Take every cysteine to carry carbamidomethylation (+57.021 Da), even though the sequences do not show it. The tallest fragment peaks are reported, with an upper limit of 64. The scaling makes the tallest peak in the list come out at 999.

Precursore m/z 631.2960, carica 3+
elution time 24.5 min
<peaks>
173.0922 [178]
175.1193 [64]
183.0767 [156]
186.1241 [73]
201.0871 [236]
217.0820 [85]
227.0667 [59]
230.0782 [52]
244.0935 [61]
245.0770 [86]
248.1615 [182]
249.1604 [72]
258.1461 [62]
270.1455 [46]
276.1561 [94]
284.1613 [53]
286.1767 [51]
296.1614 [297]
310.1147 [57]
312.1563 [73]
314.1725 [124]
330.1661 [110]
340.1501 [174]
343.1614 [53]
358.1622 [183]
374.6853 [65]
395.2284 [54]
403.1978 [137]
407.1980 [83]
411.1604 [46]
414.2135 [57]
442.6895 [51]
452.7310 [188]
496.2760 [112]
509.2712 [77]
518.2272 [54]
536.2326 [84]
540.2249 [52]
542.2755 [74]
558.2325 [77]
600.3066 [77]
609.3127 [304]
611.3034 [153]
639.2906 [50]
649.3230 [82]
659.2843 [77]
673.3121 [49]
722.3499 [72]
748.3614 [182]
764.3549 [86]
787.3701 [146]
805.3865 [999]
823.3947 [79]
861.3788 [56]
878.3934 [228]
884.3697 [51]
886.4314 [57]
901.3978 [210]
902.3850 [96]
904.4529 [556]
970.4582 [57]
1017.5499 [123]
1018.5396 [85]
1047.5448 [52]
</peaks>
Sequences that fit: {"YIHQMNNINDIEMEK": "99%"}
Mods: none
Formula: C80H126N22O27S2
Calculated mass: 1890.8604 Da
Mass error: +3.0 ppm
Cleavages seen: 10 of 14
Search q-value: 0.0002
Order not shown by the fragments: Y1-H3, E14-K15
Ions assigned: a2 at 249.1604; y2-H2O at 258.1461; y2 at 276.1561; y3 at 407.1980; b3 at 414.2135; b7-NH3^2 at 442.6895; y4-H2O at 518.2272; y4 at 536.2326; b4 at 542.2755; y5 at 649.3230; b5 at 673.3121; y6 at 764.3549; y7 at 878.3934; b7-NH3 at 884.3697; b7 at 901.3978

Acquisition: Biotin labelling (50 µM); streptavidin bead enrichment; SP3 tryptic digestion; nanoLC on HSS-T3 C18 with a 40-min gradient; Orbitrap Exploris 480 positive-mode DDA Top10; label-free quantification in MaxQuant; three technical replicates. Recorded for this sample: organism: Plasmodium falciparum; strain: NF54; extract: streptavidin pull-down of biotinylated proteins; method: nanoLC-MS/MS Orbitrap Exploris 480 DDA positive mode. Cleavage enzyme: trypsin. Fragmentation technique: HCD.